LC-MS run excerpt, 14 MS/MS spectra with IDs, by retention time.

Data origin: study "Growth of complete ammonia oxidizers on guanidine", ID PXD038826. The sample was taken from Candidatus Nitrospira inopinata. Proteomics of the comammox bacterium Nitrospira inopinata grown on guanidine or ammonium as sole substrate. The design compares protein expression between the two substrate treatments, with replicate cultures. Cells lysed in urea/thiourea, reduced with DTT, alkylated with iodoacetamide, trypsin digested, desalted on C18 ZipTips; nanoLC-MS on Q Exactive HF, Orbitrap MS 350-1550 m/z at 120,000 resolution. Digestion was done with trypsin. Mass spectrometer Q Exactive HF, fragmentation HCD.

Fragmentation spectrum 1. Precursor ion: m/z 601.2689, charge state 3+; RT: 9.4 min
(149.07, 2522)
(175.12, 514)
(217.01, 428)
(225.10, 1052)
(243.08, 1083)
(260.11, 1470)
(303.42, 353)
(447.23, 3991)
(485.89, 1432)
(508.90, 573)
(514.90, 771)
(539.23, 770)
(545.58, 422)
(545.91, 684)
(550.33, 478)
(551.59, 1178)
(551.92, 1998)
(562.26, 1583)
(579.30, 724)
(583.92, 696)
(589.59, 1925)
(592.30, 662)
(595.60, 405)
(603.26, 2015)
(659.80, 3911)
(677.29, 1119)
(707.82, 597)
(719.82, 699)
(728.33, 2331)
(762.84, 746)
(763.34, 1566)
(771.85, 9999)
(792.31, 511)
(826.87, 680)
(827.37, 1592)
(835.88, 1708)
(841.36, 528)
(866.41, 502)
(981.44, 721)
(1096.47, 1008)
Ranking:
* MQSHLQREDDDSRGQ [0.99]
Monoisotopic mass: 1800.7809 Da | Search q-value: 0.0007 | Source protein: Methylthioribose-1-phosphate isomerase (mtnA, A0A0S4KY30) | Position in protein: 346-360
Matched peaks: 447.23 [y4] | 562.26 [y5] | 677.29 [y6] | 792.31 [y7] | 539.23 [y9++] | 603.26 [y10++] | 659.80 [y11++] | 728.33 [y12++] | 485.89 [y12+++] | 771.85 [y13++] | 514.90 [y13+++] | 835.88 [y14++] | 260.11 [b2] | 719.82 [y12-NH3++] | 762.84 [y13-H2O++] | 763.34 [y13-NH3++] | 826.87 [y14-H2O++] | 827.37 [y14-NH3++] | 243.08 [b2-NH3] | 595.60 [precursor-NH3+++] | 225.10 [int(SH)]

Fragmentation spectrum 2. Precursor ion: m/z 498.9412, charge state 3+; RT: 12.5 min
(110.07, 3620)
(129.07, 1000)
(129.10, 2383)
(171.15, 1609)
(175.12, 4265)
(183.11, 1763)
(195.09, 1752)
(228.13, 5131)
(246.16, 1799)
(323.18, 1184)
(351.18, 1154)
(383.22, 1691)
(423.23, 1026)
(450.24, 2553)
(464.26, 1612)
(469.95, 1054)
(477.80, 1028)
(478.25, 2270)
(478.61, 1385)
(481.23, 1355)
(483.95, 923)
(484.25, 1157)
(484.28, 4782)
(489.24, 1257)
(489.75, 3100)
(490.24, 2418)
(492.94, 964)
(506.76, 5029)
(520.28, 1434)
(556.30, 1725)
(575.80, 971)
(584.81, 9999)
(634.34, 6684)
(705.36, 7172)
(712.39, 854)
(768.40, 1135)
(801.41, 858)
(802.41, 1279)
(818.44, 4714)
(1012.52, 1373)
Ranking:
* AGVVGVGHLGQHHAR [0.99]
Monoisotopic mass: 1493.7964 Da | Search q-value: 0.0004 | Source protein: Putative Oxidoreductase, Gfo/Idh/MocA family (NITINOP_3131, A0A0S4KUN8) | Position in protein: 6-20
Matched peaks: 175.12 [y1] | 246.16 [y2] | 383.22 [y3] | 520.28 [y4] | 705.36 [y6] | 818.44 [y7] | 478.25 [y8++] | 1012.52 [y9] | 506.76 [y9++] | 556.30 [y10++] | 584.81 [y11++] | 634.34 [y12++] | 423.23 [y12+++] | 712.39 [y14++] | 129.07 [b2] | 228.13 [b3] | 801.41 [y7-NH3] | 195.09 [int(GH)] | 351.18 [int(GVGH)] | 110.07 [immonium H]

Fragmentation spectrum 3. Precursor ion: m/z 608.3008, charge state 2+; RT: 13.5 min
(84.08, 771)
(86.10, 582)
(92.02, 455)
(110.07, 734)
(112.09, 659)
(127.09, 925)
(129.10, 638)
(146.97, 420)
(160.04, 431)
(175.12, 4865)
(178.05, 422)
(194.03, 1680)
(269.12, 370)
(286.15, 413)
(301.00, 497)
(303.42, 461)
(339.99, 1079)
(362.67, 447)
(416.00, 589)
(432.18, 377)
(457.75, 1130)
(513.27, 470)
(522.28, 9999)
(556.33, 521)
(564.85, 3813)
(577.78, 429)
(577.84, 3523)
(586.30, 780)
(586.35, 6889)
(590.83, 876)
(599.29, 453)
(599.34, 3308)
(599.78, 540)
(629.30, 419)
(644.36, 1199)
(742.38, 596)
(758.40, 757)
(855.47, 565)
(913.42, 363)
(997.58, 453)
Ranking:
* GDERNPMLQR [0.99]
Monoisotopic mass: 1214.5826 Da | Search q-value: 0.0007 | Source protein: Threonine--tRNA ligase (thrS, A0A0S4KV23) | Position in protein: 206-215
Matched peaks: 175.12 [y1] | 644.36 [y5] | 758.40 [y6] | 457.75 [y7++] | 522.28 [y8++] | 913.42 [b8] | 286.15 [y2-NH3] | 513.27 [y8-H2O++] | 599.29 [precursor-H2O++] | 599.78 [precursor-NH3++] | 86.10 [immonium L/I] | 112.09 [immonium R-NH3]

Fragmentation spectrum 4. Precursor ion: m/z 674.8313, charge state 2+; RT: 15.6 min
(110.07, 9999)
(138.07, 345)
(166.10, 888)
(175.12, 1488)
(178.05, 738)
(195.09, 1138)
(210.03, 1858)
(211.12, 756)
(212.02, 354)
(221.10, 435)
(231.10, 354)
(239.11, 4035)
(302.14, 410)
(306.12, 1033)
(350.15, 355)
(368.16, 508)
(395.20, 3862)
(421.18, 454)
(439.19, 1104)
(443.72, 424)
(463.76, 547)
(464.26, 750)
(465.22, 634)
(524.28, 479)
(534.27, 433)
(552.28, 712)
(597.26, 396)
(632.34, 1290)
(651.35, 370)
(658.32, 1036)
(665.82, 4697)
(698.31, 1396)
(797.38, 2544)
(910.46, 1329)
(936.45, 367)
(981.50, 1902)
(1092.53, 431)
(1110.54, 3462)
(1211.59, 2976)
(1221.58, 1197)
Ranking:
* HTEAIVTSDYGR [0.99]
Monoisotopic mass: 1347.6419 Da | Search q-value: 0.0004 | Source protein: Gamma-glutamyl phosphate reductase (proA, A0A0S4KTQ8) | Position in protein: 355-366
Matched peaks: 175.12 [y1] | 395.20 [y3] | 597.26 [y5] | 698.31 [y6] | 797.38 [y7] | 910.46 [y8] | 981.50 [y9] | 1110.54 [y10] | 1211.59 [y11] | 239.11 [b2] | 368.16 [b3] | 439.19 [b4] | 552.28 [b5] | 651.35 [b6] | 1092.53 [y10-H2O] | 221.10 [b2-H2O] | 350.15 [b3-H2O] | 421.18 [b4-H2O] | 534.27 [b5-H2O] | 936.45 [b9-H2O] | 211.12 [a2] | 524.28 [a5] | 665.82 [precursor-H2O++] | 231.10 [int(TE)] | 302.14 [int(TEA)] | 110.07 [immonium H]

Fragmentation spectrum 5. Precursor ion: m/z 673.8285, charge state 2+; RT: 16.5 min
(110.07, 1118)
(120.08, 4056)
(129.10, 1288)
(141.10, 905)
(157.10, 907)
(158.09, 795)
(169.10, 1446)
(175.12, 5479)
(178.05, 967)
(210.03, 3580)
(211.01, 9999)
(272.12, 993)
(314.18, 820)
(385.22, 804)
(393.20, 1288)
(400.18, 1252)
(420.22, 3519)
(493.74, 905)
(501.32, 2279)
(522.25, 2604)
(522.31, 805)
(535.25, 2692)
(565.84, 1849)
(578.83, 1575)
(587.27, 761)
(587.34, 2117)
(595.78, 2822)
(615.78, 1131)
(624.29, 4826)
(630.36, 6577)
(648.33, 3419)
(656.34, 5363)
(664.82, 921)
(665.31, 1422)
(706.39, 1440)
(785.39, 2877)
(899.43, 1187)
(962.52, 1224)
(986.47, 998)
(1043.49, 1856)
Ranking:
* VGFGSNHLDSSAR [0.99]
Monoisotopic mass: 1345.6375 Da | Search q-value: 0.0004 | Source protein: Putative NADH-quinone oxidoreductase, subunit G (NITINOP_1111, A0A0S4KUI4) | Position in protein: 357-369
Matched peaks: 175.12 [y1] | 420.22 [y4] | 535.25 [y5] | 648.33 [y6] | 785.39 [y7] | 393.20 [y7++] | 899.43 [y8] | 986.47 [y9] | 493.74 [y9++] | 1043.49 [y10] | 522.25 [y10++] | 595.78 [y11++] | 624.29 [y12++] | 157.10 [b2] | 158.09 [y1-NH3] | 587.27 [y11-NH3++] | 615.78 [y12-NH3++] | 129.10 [a2] | 664.82 [precursor-H2O++] | 665.31 [precursor-NH3++] | 110.07 [immonium H] | 120.08 [immonium F]

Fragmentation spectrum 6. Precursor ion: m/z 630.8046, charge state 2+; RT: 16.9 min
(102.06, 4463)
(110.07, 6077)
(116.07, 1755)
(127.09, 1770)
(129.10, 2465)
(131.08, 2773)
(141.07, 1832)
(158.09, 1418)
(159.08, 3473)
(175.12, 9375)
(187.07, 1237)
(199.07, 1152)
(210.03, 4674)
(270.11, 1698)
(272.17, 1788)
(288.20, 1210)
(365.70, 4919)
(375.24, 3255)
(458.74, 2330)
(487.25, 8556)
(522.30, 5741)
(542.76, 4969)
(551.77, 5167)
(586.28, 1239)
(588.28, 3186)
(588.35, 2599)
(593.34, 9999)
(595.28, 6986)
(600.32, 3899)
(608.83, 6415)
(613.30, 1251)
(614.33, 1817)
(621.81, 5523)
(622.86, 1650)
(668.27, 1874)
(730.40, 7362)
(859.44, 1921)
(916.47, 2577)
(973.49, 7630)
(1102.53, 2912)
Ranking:
* ASEGGEHAFSLR [0.99]
Monoisotopic mass: 1259.5895 Da | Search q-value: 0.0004 | Source protein: Uncharacterized protein (NITINOP_1582, A0A0S4KTC6) | Position in protein: 212-223
Matched peaks: 175.12 [y1] | 288.20 [y2] | 375.24 [y3] | 522.30 [y4] | 593.34 [y5] | 730.40 [y6] | 365.70 [y6++] | 859.44 [y7] | 916.47 [y8] | 458.74 [y8++] | 973.49 [y9] | 487.25 [y9++] | 1102.53 [y10] | 551.77 [y10++] | 595.28 [y11++] | 159.08 [b2] | 668.27 [b7] | 158.09 [y1-NH3] | 542.76 [y10-H2O++] | 586.28 [y11-H2O++] | 141.07 [b2-H2O] | 270.11 [b3-H2O] | 131.08 [a2] | 187.07 [int(EG)] | 102.06 [immonium E] | 110.07 [immonium H]

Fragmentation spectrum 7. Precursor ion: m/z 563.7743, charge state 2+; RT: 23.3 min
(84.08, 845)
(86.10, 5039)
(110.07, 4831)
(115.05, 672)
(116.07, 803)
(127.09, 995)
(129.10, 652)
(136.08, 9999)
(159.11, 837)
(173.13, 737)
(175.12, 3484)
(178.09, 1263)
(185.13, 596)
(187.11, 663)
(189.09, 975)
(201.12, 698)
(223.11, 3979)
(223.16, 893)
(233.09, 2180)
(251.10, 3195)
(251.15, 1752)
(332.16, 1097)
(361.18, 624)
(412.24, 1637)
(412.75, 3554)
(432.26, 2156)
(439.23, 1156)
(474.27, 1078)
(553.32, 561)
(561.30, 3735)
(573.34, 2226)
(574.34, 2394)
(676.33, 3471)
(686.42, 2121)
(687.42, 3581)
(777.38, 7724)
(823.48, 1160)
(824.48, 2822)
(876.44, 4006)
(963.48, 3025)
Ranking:
* YSVTDEGLSR [0.99]
Monoisotopic mass: 1125.5302 Da | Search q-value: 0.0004 | Source protein: D-xylulose 5-phosphate/D-fructose 6-phosphate phosphoketolase (NITINOP_0680, A0A0S4KMR1) | Position in protein: 165-174
Matched peaks: 175.12 [y1] | 432.26 [y4] | 561.30 [y5] | 676.33 [y6] | 777.38 [y7] | 876.44 [y8] | 963.48 [y9] | 251.10 [b2] | 233.09 [b2-H2O] | 332.16 [b3-H2O] | 223.11 [a2] | 159.11 [int(SV-CO)] | 173.13 [int(VT-CO)] | 187.11 [int(SV)] | 201.12 [int(VT)] | 86.10 [immonium L/I] | 136.08 [immonium Y]
Likely also present: STIHLVIGER [z=2] - 189.09 [b2] | 361.18 [y3] | 439.23 [b4] | 474.27 [y4] | 573.34 [y5] | 686.42 [y6] | 823.48 [y7]

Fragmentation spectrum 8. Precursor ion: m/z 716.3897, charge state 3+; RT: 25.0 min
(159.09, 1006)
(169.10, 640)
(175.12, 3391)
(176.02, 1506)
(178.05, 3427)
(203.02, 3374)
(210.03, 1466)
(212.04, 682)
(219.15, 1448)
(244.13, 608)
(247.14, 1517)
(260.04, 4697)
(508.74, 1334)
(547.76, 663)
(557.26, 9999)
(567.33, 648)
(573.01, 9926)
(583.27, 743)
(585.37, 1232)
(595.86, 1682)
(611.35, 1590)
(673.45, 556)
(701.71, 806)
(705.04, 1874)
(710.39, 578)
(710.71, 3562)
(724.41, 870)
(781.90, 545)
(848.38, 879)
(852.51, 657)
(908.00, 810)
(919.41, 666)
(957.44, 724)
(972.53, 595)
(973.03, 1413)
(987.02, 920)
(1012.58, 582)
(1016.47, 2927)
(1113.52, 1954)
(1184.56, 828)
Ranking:
* WEDIRQEHAIQRPVTLR [0.90]
Monoisotopic mass: 2146.1396 Da | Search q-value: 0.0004 | Source protein: Molybdopterin molybdenumtransferase (moeA, A0A0S4KUD7) | Position in protein: 68-84
Matched peaks: 175.12 [y1] | 585.37 [y5] | 595.86 [y10++] | 724.41 [y12++] | 573.01 [y14+++] | 611.35 [y15+++] | 957.44 [b7] | 547.76 [b8++] | 583.27 [b9++] | 781.90 [b12++] | 987.02 [b16++] | 852.51 [y7-NH3] | 908.00 [y15-NH3++] | 972.53 [y16-NH3++] | 710.39 [precursor-H2O+++] | 710.71 [precursor-NH3+++] | 159.09 [immonium W]
Likely also present: FVAPPAGEVGSEDR [z=2] - 247.14 [b2] | 848.38 [y8] | 919.41 [y9] | 1016.47 [y10] | 1113.52 [y11] | 1184.56 [y12]

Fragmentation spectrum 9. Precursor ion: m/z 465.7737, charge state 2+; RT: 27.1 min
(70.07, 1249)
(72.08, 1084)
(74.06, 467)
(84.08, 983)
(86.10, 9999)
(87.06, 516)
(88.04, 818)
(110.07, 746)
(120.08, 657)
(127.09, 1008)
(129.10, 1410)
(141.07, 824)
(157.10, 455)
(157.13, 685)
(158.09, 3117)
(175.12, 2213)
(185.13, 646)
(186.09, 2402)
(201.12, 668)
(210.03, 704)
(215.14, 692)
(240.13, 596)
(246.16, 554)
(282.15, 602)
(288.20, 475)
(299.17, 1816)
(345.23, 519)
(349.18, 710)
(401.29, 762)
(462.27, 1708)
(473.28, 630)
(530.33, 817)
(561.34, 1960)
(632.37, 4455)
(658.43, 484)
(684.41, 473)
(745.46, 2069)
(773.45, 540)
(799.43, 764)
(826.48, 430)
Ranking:
* NALAVLSSR [0.99]
Monoisotopic mass: 929.5294 Da | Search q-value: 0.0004 | Source protein: Virulence plasmid A protein (NITINOP_2119, A0A0S4KRL0) | Position in protein: 680-688
Matched peaks: 175.12 [y1] | 349.18 [y3] | 462.27 [y4] | 561.34 [y5] | 632.37 [y6] | 745.46 [y7] | 186.09 [b2] | 299.17 [b3] | 282.15 [b3-NH3] | 87.06 [a1] | 158.09 [a2] | 157.13 [int(AL-CO)] | 185.13 [int(AL)] | 201.12 [int(LS)] | 72.08 [immonium V] | 86.10 [immonium L/I]

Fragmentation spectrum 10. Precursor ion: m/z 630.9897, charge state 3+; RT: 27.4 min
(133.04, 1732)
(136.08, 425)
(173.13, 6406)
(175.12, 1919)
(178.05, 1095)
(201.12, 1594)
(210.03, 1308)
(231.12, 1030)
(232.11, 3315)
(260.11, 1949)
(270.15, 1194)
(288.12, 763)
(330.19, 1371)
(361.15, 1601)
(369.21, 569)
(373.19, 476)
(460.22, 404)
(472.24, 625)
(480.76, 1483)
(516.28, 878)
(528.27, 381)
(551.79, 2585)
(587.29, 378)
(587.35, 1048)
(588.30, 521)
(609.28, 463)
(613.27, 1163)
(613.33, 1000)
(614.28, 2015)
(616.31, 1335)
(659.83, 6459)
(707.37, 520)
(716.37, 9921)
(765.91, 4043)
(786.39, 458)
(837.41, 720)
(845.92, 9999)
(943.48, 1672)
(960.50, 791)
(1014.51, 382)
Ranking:
* TVC(+57.02)VLSEAAPSYAPNRR [0.99]
Monoisotopic mass: 1889.9418 Da | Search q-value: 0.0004 | Source protein: Amine oxidase, flavin-containing (NITINOP_0921, A0A0S4KRQ6) | Position in protein: 299-315
Matched peaks: 175.12 [y1] | 960.50 [y8] | 480.76 [y8++] | 516.28 [y9++] | 551.79 [y10++] | 616.31 [y11++] | 659.83 [y12++] | 716.37 [y13++] | 765.91 [y14++] | 845.92 [y15++] | 201.12 [b2] | 361.15 [b3] | 460.22 [b4] | 943.48 [y8-NH3] | 472.24 [y8-NH3++] | 1014.51 [y9-NH3] | 707.37 [y13-H2O++] | 837.41 [y15-NH3++] | 173.13 [a2] | 232.11 [int(VC(+57.02)-CO)] | 260.11 [int(VC(+57.02))] | 288.12 [int(SEA)] | 373.19 [int(C(+57.02)VL)] | 133.04 [immonium C(cam)] | 136.08 [immonium Y]

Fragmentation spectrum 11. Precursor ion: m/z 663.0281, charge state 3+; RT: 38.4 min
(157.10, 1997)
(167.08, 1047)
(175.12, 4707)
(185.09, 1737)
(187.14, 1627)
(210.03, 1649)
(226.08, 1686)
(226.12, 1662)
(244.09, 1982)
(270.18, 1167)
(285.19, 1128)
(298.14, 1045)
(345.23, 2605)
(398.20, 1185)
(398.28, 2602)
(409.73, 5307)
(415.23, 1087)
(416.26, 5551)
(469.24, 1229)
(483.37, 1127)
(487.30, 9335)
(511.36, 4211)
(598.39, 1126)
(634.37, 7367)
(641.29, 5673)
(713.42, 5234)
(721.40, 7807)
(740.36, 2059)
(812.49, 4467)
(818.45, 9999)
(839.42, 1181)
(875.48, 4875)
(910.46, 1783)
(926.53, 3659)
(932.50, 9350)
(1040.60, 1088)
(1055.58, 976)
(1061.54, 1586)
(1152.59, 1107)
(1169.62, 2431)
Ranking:
* KGVLISDVNEGGPSFAAGIR [0.99]
Monoisotopic mass: 1986.0534 Da | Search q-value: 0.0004 | Source protein: Protease Do (degP, A0A0S4KWP4) | Position in protein: 315-334
Matched peaks: 175.12 [y1] | 345.23 [y3] | 416.26 [y4] | 487.30 [y5] | 634.37 [y6] | 721.40 [y7] | 818.45 [y8] | 409.73 [y8++] | 875.48 [y9] | 932.50 [y10] | 1061.54 [y11] | 285.19 [b3] | 398.28 [b4] | 511.36 [b5] | 598.39 [b6] | 713.42 [b7] | 812.49 [b8] | 926.53 [b9] | 1055.58 [b10] | 1169.62 [b12] | 1152.59 [b12-NH3] | 483.37 [a5] | 157.10 [int(GV)] | 167.08 [int(PS-H2O)] | 185.09 [int(PS)] | 226.08 [int(NE-H2O)] | 244.09 [int(NE)] | 270.18 [int(GVL)]

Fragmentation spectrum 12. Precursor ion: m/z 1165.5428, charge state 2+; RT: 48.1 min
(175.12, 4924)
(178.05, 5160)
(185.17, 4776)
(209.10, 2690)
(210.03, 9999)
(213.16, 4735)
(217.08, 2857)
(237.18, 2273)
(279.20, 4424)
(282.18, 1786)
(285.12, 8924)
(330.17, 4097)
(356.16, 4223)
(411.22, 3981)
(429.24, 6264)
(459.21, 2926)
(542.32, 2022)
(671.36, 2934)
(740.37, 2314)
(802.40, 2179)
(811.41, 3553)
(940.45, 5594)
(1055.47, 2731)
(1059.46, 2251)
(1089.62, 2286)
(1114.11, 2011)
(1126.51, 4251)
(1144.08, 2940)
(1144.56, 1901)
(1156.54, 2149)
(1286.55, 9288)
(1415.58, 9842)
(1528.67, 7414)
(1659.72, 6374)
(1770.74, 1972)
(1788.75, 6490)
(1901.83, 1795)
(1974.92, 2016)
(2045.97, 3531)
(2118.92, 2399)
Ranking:
* VISEIEMLEC(+57.02)ADEAREVAHE [0.99]
Monoisotopic mass: 2329.0566 Da | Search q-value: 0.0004 | Source protein: Putative Cell division protein ZapB (NITINOP_1396, A0A0S4KPK6) | Position in protein: 65-84
Matched peaks: 285.12 [y2] | 356.16 [y3] | 740.37 [y6] | 811.41 [y7] | 940.45 [y8] | 1055.47 [y9] | 1126.51 [y10] | 1286.55 [y11] | 1415.58 [y12] | 1528.67 [y13] | 1659.72 [y14] | 1788.75 [y15] | 1901.83 [y16] | 1059.46 [y18++] | 213.16 [b2] | 429.24 [b4] | 542.32 [b5] | 671.36 [b6] | 802.40 [b7] | 1974.92 [b17] | 2045.97 [b18] | 1770.74 [y15-H2O] | 282.18 [b3-H2O] | 411.22 [b4-H2O] | 185.17 [a2] | 1156.54 [precursor-H2O++] | 209.10 [int(AH)] | 217.08 [int(SE)] | 330.17 [int(ISE)] | 459.21 [int(SEIE)]

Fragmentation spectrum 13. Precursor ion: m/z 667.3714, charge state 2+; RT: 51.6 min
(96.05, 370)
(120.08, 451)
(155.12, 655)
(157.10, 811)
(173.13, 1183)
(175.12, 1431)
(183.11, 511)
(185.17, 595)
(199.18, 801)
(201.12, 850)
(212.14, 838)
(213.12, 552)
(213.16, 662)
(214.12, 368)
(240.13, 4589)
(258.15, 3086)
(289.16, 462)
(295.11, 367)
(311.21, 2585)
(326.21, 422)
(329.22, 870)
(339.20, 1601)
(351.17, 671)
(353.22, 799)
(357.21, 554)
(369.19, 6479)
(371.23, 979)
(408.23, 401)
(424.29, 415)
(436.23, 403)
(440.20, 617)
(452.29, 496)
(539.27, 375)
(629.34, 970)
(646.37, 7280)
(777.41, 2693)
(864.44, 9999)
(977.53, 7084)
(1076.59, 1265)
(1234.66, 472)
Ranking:
* VGTVLSMPLFNR [0.99]
Monoisotopic mass: 1332.7224 Da | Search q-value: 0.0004 | Source protein: Putative Outer membrane efflux protein (NITINOP_0490, A0A0S4KQM6) | Position in protein: 380-391
Matched peaks: 175.12 [y1] | 289.16 [y2] | 436.23 [y3] | 646.37 [y5] | 777.41 [y6] | 864.44 [y7] | 977.53 [y8] | 1076.59 [y9] | 1234.66 [y11] | 157.10 [b2] | 258.15 [b3] | 357.21 [b4] | 629.34 [y5-NH3] | 240.13 [b3-H2O] | 339.20 [b4-H2O] | 452.29 [b5-H2O] | 329.22 [a4] | 173.13 [int(TV-CO)] | 183.11 [int(TV-H2O)] | 185.17 [int(VL-CO)] | 201.12 [int(TV)] | 213.16 [int(VL)] | 371.23 [int(GTVL)] | 120.08 [immonium F]

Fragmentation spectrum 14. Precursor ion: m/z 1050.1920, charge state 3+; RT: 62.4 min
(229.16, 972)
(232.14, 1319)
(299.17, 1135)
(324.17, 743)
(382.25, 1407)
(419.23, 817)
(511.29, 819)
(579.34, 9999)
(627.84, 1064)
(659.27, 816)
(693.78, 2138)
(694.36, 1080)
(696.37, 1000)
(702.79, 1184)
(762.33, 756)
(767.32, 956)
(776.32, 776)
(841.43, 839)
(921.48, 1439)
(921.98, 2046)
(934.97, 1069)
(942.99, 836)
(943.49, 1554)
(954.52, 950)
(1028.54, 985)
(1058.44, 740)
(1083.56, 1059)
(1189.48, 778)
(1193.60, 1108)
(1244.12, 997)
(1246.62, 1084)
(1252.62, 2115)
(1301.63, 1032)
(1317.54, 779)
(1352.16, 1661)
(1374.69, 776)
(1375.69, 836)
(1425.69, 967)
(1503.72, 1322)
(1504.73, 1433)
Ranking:
* IGQFTDTFQNVNFRIDGLGDVDSISAYR [0.90]
Monoisotopic mass: 3147.5261 Da | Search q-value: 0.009 | Source protein: PEP-CTERM protein-sorting domain-containing protein (NITINOP_3193, A0A0S4KVL6) | Position in protein: 111-138
Matched peaks: 696.37 [y6] | 1252.62 [y12] | 1193.60 [y21++] | 1244.12 [y22++] | 1301.63 [y23++] | 1352.16 [y24++] | 1425.69 [y25++] | 299.17 [b3]